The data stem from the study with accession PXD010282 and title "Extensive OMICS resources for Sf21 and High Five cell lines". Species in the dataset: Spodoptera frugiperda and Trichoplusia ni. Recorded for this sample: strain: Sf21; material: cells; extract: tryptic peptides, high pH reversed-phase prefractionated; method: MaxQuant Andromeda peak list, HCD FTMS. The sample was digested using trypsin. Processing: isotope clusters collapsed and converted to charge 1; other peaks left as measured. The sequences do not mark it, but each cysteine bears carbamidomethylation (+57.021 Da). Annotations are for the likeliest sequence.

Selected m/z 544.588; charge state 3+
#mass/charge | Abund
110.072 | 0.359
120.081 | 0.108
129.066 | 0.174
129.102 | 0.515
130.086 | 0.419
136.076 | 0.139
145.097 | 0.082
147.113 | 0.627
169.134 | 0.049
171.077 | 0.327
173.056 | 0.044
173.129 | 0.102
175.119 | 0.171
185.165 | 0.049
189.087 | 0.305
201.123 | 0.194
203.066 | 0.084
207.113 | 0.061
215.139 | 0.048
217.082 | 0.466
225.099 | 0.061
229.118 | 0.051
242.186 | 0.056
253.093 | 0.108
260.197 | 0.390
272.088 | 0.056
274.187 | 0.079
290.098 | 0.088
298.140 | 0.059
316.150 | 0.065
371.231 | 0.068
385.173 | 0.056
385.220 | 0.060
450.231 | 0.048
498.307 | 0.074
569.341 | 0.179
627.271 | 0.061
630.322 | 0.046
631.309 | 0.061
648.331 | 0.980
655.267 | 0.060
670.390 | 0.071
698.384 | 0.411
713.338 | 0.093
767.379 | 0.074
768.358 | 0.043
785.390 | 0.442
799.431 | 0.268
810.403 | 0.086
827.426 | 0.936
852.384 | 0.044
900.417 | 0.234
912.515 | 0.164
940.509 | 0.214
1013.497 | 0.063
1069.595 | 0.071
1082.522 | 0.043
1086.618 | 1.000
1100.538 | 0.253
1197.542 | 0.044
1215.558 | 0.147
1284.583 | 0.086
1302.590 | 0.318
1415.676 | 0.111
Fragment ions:
mz,ion
175.119,y1 +R
450.231,y4 +TSS
648.331,y6 +PT
785.390,y7 +H
900.417,y8 +D
1013.497,y9 +I
1100.538,y10 +S
1215.558,y11 +D
1302.590,y12 +S
1415.676,y13 +L
217.082,b2 +TD
630.322,y6-H2O
631.309,y6-NH3
767.379,y7-H2O
768.358,y7-NH3
1082.522,y10-H2O
1197.542,y11-H2O
1284.583,y12-H2O
189.087,a2
272.088,internal-SDS-H2O
290.098,internal-SDS
298.140,internal-DLS-H2O
316.150,internal-DLS
110.072,Imm-H
What it could be:
* TDLSDSIDHPTTSSR	very strong, 99%
Modified residues: none; Molecular formula: C65H106N20O29; Theoretical neutral mass: 1630.7435 Da; Explained intensity: 37%; Cleavages seen: 10 of 14; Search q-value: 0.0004; Measured neutral mass: 1630.742 Da; Order taken from the database: T1-D2, P10-T11, T12-S14